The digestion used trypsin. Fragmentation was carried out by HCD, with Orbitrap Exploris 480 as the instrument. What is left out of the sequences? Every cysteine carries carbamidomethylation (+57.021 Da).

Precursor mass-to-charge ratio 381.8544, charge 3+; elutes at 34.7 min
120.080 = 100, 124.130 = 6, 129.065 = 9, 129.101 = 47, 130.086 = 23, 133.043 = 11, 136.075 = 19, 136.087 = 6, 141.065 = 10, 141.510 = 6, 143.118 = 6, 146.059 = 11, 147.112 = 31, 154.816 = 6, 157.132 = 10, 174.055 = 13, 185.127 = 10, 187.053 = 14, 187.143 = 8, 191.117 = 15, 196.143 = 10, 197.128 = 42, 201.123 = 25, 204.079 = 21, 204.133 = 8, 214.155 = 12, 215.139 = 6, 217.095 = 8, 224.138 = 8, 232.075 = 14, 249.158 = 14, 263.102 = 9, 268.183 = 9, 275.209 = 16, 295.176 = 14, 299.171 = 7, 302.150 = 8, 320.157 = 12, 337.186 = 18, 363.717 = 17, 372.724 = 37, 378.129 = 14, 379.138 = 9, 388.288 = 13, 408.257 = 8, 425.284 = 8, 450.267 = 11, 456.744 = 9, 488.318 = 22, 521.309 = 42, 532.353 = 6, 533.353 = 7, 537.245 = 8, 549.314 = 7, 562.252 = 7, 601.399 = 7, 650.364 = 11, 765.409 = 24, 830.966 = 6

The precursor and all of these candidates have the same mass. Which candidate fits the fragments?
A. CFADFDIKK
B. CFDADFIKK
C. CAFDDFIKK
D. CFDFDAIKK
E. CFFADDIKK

C (CAFDDFIKK).

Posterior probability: 99%
Peak labels:
120.080 F immonium
129.101 y1-H2O
130.086 y1-NH3
133.043 a1
147.112 y1
204.079 a2
232.075 b2
268.183 y4++
275.209 y2
378.129 internal FDD
379.138 b3
388.288 y3
456.744 y7++
765.409 y6